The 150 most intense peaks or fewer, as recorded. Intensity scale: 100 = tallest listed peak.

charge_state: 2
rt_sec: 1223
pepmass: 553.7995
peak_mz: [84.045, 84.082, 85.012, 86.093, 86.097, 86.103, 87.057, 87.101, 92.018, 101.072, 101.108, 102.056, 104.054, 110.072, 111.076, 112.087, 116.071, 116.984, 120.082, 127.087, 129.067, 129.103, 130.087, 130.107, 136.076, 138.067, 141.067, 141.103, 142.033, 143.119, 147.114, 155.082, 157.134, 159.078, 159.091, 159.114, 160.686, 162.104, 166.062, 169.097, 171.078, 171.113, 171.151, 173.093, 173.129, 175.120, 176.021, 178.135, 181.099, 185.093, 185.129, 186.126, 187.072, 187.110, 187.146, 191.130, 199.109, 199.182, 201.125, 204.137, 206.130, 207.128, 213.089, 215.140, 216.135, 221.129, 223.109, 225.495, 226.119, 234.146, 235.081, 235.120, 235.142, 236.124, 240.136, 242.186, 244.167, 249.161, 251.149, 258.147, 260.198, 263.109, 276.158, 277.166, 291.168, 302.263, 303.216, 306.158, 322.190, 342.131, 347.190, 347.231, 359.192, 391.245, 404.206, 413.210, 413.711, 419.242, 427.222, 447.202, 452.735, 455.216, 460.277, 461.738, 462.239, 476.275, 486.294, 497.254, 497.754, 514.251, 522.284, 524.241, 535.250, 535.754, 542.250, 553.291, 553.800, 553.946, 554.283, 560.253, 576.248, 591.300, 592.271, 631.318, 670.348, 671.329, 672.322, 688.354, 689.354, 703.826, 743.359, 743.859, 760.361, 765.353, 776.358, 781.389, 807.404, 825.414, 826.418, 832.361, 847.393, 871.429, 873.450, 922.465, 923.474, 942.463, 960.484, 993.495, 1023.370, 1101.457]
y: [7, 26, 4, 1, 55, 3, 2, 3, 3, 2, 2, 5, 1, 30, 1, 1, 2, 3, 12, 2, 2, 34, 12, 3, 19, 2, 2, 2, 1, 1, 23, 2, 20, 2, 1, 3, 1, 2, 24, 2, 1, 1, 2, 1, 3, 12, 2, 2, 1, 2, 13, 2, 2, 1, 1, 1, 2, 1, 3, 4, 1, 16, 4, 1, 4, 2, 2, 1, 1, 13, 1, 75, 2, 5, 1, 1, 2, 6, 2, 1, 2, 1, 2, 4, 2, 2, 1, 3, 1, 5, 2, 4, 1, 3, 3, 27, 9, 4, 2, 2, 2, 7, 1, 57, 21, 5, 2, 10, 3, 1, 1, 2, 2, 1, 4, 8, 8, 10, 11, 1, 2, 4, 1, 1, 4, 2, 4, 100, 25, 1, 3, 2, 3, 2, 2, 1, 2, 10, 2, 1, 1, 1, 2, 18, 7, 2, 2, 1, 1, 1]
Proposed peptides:
* LAPHPDELSK, probability 99%
Modified residues: none
Molecular formula: C49H79N13O16
Precursor mass error: +6.9 ppm
Share of listed intensity explained: 73%
Bond coverage: 9 of 9
Specificity: one end was not made by the enzyme
Fragment matches: E-H2O immonium at 84.045 | K-NH3 immonium at 84.082 | L/I immonium at 86.097 | L/I immonium isotope at 87.101 | K immonium at 101.108 | E immonium at 102.056 | H immonium at 110.072 | H immonium isotope at 111.076 | y1-H2O at 129.103 | y1-NH3 at 130.087 | y1-H2O isotope at 130.107 | internal AP-CO at 141.103 | y1 at 147.114 | a2 at 157.134 | internal AP at 169.097 | internal LS-CO at 173.129 | internal PD-CO at 185.093 | b2 at 185.129 | internal LS at 201.125 | internal PD at 213.089 | y2-H2O at 216.135 | y2 at 234.146 | internal PH at 235.120 | internal PH isotope at 236.124 | internal APH at 306.158 | internal PDE at 342.131 | y3 at 347.231 | a4 at 391.245 | y7-H2O^2+ at 404.206 | y7^2+ at 413.210 | y7^2+ isotope at 413.711 | b4 at 419.242 | internal PHPD at 447.202 | y8-H2O^2+ at 452.735 | internal PDEL at 455.216 | y8^2+ at 461.738 | y8^2+ isotope at 462.239 | y4 at 476.275 | y9^2+ at 497.254 | y9^2+ isotope at 497.754 | internal PDELS at 542.250 | prec^2+ at 553.800 | internal PHPDE at 576.248 | y5 at 591.300 | b6 at 631.318 | y6-H2O at 670.348 | y6-NH3 at 671.329 | y6 at 688.354 | y6 isotope at 689.354 | b7 at 760.361 | y7-H2O at 807.404 | y7 at 825.414 | y7 isotope at 826.418 | b8 at 873.450 | y8 at 922.465 | y8 isotope at 923.474 | b9-H2O at 942.463 | b9 at 960.484 | y9 at 993.495

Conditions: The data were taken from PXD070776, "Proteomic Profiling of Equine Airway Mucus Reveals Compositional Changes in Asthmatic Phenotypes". Organism of origin: Equus caballus. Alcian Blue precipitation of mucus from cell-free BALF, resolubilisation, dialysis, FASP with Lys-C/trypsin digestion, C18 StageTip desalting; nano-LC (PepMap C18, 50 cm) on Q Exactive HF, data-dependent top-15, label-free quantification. Recorded for this sample: material: airway mucus from bronchoalveolar lavage fluid; extract: Alcian Blue precipitated mucus pellet, FASP tryptic digest. Proteins were subjected to digestion with trypsin. The mass spectrometer used was Q Exactive HF, with HCD as the fragmentation method.